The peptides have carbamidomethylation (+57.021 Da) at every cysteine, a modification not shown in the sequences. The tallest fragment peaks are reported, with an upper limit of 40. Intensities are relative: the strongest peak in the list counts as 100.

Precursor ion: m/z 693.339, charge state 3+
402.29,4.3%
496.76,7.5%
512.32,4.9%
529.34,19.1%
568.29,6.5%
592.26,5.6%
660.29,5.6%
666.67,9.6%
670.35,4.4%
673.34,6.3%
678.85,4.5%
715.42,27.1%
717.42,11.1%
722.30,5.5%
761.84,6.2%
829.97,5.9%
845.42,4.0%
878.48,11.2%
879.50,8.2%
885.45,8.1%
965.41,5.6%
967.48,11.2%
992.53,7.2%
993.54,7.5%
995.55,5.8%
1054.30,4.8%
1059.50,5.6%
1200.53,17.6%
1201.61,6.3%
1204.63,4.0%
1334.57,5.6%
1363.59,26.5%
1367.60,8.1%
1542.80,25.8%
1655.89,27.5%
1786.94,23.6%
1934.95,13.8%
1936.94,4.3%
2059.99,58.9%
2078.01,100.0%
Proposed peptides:
- GSMM[+15.9949]LWHNLNYWQLLR 0.65
- GSM[+15.9949]MLWHNLNYWQLLR 0.35
From protein: Peroxisomal carnitine O-octanoyltransferase (Crot, Q9DC50)
Position in protein: 125-140
Species: Mus musculus
Neutral mass: 2076.995 Da
What each peak is for the first candidate: y4-NH3 = 512.32; y4 = 529.34; b10-NH3^2 = 592.26; y10-NH3^2 = 670.35; y10^2 = 678.85; y5 = 715.42; b6 = 722.30; y6 = 878.48; y14^2 = 967.48; y7 = 992.53; y7 iso1 = 993.54; b10 = 1200.53; b11 = 1363.59; y11 = 1542.80; y12 = 1655.89; prec = 2078.01

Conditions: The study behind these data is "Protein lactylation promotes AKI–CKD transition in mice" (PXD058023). The specimen is from Mus musculus. Conditions of this sample: material: kidney. Digestion enzyme: trypsin. Which instrument? timsTOF Pro. Fragments with a clear isotope pattern were recalculated as singly charged ions.